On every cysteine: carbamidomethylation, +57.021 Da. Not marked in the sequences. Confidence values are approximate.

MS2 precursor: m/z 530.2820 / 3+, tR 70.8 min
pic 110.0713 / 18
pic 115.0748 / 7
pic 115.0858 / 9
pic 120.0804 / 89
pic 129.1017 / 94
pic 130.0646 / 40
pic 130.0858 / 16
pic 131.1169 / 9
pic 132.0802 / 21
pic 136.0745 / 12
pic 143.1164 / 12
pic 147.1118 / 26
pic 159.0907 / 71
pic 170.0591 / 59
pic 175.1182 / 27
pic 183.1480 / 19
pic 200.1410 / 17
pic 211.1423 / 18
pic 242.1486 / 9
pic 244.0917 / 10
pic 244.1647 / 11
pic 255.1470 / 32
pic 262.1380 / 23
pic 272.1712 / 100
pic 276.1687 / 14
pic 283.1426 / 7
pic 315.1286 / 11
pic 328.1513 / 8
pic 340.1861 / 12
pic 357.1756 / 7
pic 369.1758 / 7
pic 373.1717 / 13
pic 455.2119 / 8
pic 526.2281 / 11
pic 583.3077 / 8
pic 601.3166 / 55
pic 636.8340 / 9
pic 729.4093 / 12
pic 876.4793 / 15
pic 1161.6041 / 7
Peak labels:
* 147.1118 = y1
* 262.1380 = y2
* 601.3166 = y5
* 729.4093 = y6
* 876.4793 = y7
* 1161.6041 = y10
* 129.1017 = y1-H2O
* 130.0858 = y1-NH3
* 373.1717 = y3-H2O
* 583.3077 = y5-H2O
* 526.2281 = b4-NH3
* 272.1712 = a2
* 183.1480 = internal PL-CO
* 211.1423 = internal PL
* 242.1486 = internal LQ
* 244.0917 = internal QD
* 276.1687 = internal FK
* 315.1286 = internal QDA
* 340.1861 = internal PLE
* 357.1756 = internal LQD
* 455.2119 = internal PLED
* 120.0804 = immonium F
* 159.0907 = immonium W
Call: WLQDAVFKPLEDK
Estimated probability: 99%
PTMs: none; Elemental formula: C75H113N17O21; Bonds covered: 6 of 12; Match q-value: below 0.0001; Source protein: Sec-independent protein translocase protein TatC (tatC, A0A0K2GGI3); Protein's organism: Nitrospira moscoviensis; Measured neutral mass: 1587.824 Da

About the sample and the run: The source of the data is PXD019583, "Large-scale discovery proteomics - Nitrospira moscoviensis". Sampled organism(s): Nitrospira moscoviensis. The sample: run type: fraction series; strain: M-1; genome: NZ_CP011801.1; material: cells; medium: NOB mineral salts medium with nitrite; setting: membrane bioreactor, steady state; extract: soluble protein fraction, high pH reversed-phase fractionated; fraction: high pH fraction 6. Digestion was done with trypsin. The data come from Q Exactive.